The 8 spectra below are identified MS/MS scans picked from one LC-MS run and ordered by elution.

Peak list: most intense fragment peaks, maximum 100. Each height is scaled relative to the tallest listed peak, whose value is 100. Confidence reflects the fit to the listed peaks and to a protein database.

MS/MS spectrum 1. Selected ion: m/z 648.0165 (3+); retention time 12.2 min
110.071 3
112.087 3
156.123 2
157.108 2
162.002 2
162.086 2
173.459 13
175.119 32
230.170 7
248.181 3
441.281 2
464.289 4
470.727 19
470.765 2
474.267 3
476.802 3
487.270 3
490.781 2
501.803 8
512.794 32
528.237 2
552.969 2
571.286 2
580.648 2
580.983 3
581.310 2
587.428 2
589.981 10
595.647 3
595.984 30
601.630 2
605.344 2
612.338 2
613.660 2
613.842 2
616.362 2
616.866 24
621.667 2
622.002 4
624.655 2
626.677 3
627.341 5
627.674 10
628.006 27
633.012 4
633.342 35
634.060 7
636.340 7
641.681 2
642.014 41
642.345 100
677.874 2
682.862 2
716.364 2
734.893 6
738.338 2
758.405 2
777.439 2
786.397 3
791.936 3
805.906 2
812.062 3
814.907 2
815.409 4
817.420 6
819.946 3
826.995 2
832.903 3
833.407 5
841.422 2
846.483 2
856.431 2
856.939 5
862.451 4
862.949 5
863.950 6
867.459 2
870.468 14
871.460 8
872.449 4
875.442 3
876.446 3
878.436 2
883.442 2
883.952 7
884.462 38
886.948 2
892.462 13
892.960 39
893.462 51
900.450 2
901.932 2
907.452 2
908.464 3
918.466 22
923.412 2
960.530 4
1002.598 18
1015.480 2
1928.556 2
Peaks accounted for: 175.119 y1, 474.267 y4, 716.364 y6, 817.420 y7, 918.466 y8, 528.237 y9++, 587.428 b1, 512.794 b5++, 613.842 b7++, 677.874 b8++, 734.893 b9++, 819.946 b11++, 884.462 b12++, 157.108 y1-H2O, 571.286 y5-NH3, 900.450 y8-H2O, 642.014 precursor-H2O+++, 642.345 precursor-NH3+++, 112.087 R-NH3 immonium, 230.170 whole tag
ID: [TMT6plex]-K[TMT6plex]TQADTTQNLGER with a sodium ion in place of a proton (+21.982 Da); the site is not settled
Confidence: good
Precursor neutral mass: 1941.028 Da

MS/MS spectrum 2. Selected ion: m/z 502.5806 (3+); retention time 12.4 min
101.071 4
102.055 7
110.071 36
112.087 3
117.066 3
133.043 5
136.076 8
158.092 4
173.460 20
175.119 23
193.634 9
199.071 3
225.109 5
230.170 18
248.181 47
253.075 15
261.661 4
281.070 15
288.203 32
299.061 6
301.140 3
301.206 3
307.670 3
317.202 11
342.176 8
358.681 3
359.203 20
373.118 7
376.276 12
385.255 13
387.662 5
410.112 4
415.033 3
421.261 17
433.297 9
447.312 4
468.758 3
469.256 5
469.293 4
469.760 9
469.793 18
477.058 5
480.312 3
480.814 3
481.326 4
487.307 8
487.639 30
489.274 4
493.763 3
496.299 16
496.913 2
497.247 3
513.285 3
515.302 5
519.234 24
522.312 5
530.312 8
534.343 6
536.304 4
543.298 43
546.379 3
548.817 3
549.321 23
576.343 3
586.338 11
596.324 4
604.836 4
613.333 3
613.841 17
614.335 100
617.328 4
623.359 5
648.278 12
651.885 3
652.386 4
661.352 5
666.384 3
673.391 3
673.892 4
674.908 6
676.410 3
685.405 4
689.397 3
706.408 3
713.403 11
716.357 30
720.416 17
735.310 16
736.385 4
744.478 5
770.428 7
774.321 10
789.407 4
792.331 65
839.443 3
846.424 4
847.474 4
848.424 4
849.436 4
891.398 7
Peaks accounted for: 175.119 y1, 359.203 y3, 519.234 y4, 648.278 y5, 735.310 y6, 792.331 y7, 891.398 y8, 317.202 b1, 543.298 b3, 614.335 b4, 713.403 b5, 770.428 b6, 158.092 y1-NH3, 342.176 y3-NH3, 774.321 y7-H2O, 387.662 y7-H2O++, 596.324 b4-H2O, 839.443 b7-H2O, 515.302 a3, 586.338 a4, 685.405 a5, 102.055 E immonium, 112.087 R-NH3 immonium, 133.043 C(cam) immonium, 230.170 whole tag
ID: [TMT6plex]-SPEAVGSEC[Carbamidomethyl]PSR picked at isotope +1
Confidence: firm
Modifications: a TMT 6/10/11-plex tag on the N-terminus and carbamidomethylation on C9 | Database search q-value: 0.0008 | Precursor neutral mass: 1504.720 Da (M+1 peak)

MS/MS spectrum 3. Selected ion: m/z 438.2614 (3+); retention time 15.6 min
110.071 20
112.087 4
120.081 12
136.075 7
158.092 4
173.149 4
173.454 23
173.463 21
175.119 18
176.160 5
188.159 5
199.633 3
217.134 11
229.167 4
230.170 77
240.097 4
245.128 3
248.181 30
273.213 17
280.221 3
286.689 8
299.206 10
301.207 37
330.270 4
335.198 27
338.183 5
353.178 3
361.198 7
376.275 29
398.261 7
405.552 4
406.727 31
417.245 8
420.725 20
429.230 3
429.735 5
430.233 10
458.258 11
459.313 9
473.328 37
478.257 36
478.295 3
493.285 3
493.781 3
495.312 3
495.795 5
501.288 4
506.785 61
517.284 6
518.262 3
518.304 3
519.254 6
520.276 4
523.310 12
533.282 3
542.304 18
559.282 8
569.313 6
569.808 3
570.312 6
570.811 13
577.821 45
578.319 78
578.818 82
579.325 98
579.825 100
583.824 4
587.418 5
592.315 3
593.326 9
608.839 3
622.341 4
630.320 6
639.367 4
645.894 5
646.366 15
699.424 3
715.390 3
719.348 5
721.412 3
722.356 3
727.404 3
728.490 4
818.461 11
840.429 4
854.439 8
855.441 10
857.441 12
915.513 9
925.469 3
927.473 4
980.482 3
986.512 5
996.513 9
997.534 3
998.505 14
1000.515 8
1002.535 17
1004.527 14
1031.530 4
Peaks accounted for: 376.275 y1, 473.328 y2, 721.412 y4, 818.461 y5, 915.513 y6, 458.258 y6++, 506.785 y7++, 301.207 b1, 398.261 b2, 495.312 b3, 840.429 b6, 273.213 a1, 230.170 whole tag
ID: [TMT6plex]-APPPPEPK[TMT6plex] with a sodium ion in place of a proton (+21.982 Da); the site is not settled
Confidence: good
Precursor neutral mass: 1311.762 Da

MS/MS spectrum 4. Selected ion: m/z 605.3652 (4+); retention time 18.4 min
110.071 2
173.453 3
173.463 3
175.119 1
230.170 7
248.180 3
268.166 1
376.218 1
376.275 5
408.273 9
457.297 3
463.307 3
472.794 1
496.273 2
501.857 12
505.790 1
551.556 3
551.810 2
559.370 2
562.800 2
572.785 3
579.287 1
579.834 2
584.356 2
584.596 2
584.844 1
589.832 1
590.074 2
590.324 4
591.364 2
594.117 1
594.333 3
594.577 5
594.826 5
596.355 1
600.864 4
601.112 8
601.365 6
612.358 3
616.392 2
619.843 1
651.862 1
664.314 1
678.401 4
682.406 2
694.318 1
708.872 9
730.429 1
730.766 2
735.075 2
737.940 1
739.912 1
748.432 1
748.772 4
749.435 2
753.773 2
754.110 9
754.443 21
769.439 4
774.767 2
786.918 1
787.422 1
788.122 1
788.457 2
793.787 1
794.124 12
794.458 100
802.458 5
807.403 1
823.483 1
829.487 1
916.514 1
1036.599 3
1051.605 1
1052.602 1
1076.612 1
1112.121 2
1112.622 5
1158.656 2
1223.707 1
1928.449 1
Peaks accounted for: 376.275 y1, 501.857 y5++, 559.370 y6++, 616.392 y7++, 737.940 y9++, 802.458 y10++, 916.514 y12++, 408.273 b3++, 472.794 b4++, 594.333 b6++, 708.872 b8++, 786.918 b10++, 600.864 precursor-H2O++++, 601.112 precursor-NH3++++, 230.170 whole tag, 601.365 precursor-NH3++++ 13C, 787.422 b10++ 13C
ID: [TMT6plex]-K[TMT6plex]IDENENN[Deamidated]GVLK[TMT6plex]K[TMT6plex]
Confidence: good
Modifications: a TMT 6/10/11-plex tag on the N-terminus, a TMT 6/10/11-plex tag on K1, deamidation on N8, a TMT 6/10/11-plex tag on K12 and a TMT 6/10/11-plex tag on K13 | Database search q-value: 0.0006 | Precursor neutral mass: 2417.432 Da

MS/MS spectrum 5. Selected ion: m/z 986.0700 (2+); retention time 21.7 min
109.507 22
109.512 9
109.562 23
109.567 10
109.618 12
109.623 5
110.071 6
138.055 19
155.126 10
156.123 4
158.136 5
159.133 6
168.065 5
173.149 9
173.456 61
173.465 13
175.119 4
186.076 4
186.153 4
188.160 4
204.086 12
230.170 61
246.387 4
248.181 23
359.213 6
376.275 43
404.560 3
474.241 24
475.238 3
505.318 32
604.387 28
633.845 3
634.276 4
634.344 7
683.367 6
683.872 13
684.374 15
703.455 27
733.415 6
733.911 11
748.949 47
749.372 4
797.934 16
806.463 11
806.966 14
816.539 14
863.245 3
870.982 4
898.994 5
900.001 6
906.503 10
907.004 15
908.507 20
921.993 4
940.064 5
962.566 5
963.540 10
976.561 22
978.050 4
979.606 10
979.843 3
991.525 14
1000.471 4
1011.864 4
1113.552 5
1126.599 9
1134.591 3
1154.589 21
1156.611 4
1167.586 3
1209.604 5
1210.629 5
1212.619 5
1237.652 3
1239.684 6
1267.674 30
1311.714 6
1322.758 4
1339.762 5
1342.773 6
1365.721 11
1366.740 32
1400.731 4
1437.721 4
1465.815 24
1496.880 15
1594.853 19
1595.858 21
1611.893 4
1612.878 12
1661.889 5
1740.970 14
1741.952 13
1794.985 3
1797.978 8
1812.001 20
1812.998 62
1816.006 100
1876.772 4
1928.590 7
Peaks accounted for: 376.275 y1, 505.318 y2, 604.387 y3, 703.455 y4, 816.539 y5, 979.606 y6, 1496.880 y8, 748.949 y8++, 806.463 y9++, 359.213 b1, 474.241 b2, 634.276 b3, 991.525 b4, 1154.589 b5, 1267.674 b6, 634.344 b6++, 1366.740 b7, 683.872 b7++, 1465.815 b8, 733.415 b8++, 1594.853 b9, 797.934 b9++, 962.566 y6-NH3, 963.540 a4, 1126.599 a5, 1239.684 a6, 976.561 precursor-H2O++, 230.170 whole tag, 684.374 b7++ 13C, 733.911 b8++ 13C, 806.966 y9++ 13C, 1595.858 b9 13C
ID: [TMT6plex]-EDC[Carbamidomethyl]K[TMT6plex]YIVVEK[TMT6plex] picked at isotope +1
Confidence: firm
Modifications: a TMT 6/10/11-plex tag on the N-terminus, carbamidomethylation on C3, a TMT 6/10/11-plex tag on K4 and a TMT 6/10/11-plex tag on K10 | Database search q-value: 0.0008 | Precursor neutral mass: 1970.125 Da (M+1 peak)

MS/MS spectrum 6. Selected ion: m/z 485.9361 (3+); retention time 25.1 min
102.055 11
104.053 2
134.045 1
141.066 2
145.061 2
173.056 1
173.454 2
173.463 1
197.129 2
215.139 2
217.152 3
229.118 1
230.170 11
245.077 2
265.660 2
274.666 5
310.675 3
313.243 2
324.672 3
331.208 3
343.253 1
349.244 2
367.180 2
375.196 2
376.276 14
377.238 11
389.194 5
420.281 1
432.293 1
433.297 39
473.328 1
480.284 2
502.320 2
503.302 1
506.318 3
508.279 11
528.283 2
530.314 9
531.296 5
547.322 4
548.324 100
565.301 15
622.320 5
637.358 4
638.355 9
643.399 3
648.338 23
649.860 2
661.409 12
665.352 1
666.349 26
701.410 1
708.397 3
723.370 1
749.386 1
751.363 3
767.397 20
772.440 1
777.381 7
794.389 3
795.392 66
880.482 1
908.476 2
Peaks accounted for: 376.276 y1, 433.297 y2, 217.152 y2++, 548.324 y3, 274.666 y3++, 661.409 y4, 331.208 y4++, 377.238 b1, 508.279 b2, 565.301 b3, 666.349 b4, 795.392 b5, 908.476 b6, 530.314 y3-H2O, 531.296 y3-NH3, 643.399 y4-H2O, 772.440 y5-H2O, 648.338 b4-H2O, 777.381 b5-H2O, 349.244 a1, 480.284 a2, 638.355 a4, 767.397 a5, 880.482 a6, 145.061 int(N[Deamidated]G-CO), 173.056 int(N[Deamidated]G), 229.118 int(LN[Deamidated]), 102.055 E immonium, 104.053 M immonium, 230.170 whole tag
ID: [TMT6plex]-FMGTELN[Deamidated]GK[TMT6plex]
Confidence: firm
Modifications: a TMT 6/10/11-plex tag on the N-terminus, deamidation on N7 and a TMT 6/10/11-plex tag on K9 | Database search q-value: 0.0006 | Precursor neutral mass: 1454.786 Da

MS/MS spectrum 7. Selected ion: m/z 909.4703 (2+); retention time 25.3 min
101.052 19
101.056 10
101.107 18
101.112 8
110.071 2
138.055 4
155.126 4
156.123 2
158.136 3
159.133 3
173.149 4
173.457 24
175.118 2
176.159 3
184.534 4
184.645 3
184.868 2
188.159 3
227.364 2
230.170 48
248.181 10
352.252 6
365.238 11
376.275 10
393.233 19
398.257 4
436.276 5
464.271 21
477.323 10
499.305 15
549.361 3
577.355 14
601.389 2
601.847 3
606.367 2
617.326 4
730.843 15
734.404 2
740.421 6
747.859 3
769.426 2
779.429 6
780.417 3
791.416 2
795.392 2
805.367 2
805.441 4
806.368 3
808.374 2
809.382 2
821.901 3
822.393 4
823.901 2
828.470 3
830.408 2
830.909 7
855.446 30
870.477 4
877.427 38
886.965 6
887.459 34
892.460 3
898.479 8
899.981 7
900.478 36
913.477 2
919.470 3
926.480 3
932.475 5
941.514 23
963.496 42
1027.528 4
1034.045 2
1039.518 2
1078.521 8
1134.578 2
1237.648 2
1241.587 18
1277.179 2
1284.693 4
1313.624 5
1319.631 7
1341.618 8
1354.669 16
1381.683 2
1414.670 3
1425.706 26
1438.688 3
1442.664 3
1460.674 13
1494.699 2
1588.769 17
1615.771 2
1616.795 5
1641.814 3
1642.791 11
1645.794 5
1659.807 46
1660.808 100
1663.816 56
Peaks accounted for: 376.275 y1, 477.323 y2, 791.416 y4, 892.460 y5, 963.496 y6, 1078.521 y7, 1241.587 y8, 1354.669 y9, 1425.706 y10, 393.233 b1, 464.271 b2, 577.355 b3, 740.421 b4, 855.446 b5, 926.480 b6, 1027.528 b7, 1341.618 b9, 1442.664 b10, 365.238 a1, 436.276 a2, 549.361 a3, 1313.624 a9, 1414.670 a10, 230.170 whole tag
ID: [TMT6plex]-YALYDATYETK[TMT6plex] with a sodium ion in place of a proton (+21.982 Da); the site is not settled
Confidence: good
Precursor neutral mass: 1816.926 Da

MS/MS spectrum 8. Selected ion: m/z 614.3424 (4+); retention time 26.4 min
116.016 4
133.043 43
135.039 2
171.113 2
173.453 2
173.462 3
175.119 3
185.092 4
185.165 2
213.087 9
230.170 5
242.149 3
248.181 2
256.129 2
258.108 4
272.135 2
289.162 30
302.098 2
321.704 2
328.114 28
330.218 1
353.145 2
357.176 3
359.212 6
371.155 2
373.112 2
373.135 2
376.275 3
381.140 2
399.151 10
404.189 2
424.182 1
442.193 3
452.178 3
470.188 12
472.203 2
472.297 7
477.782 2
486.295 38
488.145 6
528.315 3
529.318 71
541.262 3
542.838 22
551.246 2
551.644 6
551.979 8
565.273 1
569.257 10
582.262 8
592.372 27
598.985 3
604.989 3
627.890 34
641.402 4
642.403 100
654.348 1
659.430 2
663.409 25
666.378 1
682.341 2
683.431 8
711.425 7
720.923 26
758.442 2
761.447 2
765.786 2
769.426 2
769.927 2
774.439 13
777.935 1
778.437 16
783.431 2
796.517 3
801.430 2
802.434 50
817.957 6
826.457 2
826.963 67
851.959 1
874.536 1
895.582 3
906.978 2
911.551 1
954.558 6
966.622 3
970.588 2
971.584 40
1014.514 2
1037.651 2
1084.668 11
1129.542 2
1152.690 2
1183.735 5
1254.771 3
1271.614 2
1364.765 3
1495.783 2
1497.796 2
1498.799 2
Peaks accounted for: 175.119 y1, 289.162 y2, 404.189 y3, 761.447 y4, 874.536 y5, 971.584 y6, 486.295 y6++, 1084.668 y7, 542.838 y7++, 1183.735 y8, 592.372 y8++, 1254.771 y9, 627.890 y9++, 663.409 y10++, 720.923 y11++, 778.437 y12++, 826.963 y13++, 551.644 y13+++, 906.978 y14++, 604.989 y14+++, 359.212 b1, 472.297 b2, 529.318 b3, 642.403 b4, 802.434 b5, 1014.514 b7, 1129.542 b8, 1271.614 b10, 272.135 y2-NH3, 954.558 y6-NH3, 477.782 y6-NH3++, 769.426 y12-H2O++, 769.927 y12-NH3++, 817.957 y13-H2O++, 774.439 a5, 171.113 int(LG), 185.092 int(PD-CO), 213.087 int(PD), 242.149 int(AAV), 258.108 int(DAA), 302.098 int(DDA), 328.114 int(PDD), 357.176 int(DAAV), 373.135 int(DDAA), 399.151 int(PDDA), 470.188 int(PDDAA), 488.145 int(C[Carbamidomethyl]PDD), 569.257 int(PDDAAV), 683.431 int(PIK[TMT6plex]N[Deamidated]), 133.043 C(cam) immonium, 230.170 whole tag, 551.979 y13+++ 13C
ID: [TMT6plex]-ELGIC[Carbamidomethyl]PDDAAVIPIK[TMT6plex]N[Deamidated]NR
Confidence: firm
Modifications: a TMT 6/10/11-plex tag on the N-terminus, carbamidomethylation on C5, a TMT 6/10/11-plex tag on K15 and deamidation on N16 | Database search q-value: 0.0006 | Precursor neutral mass: 2453.340 Da

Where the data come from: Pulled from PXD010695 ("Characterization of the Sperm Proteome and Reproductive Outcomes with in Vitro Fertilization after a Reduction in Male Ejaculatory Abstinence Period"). Sample from Homo sapiens. Experimental condition: material: sperm from semen; clinical group: normal. Protein digestion was performed with trypsin. The instrument in this experiment was Orbitrap Fusion; ions were fragmented by HCD.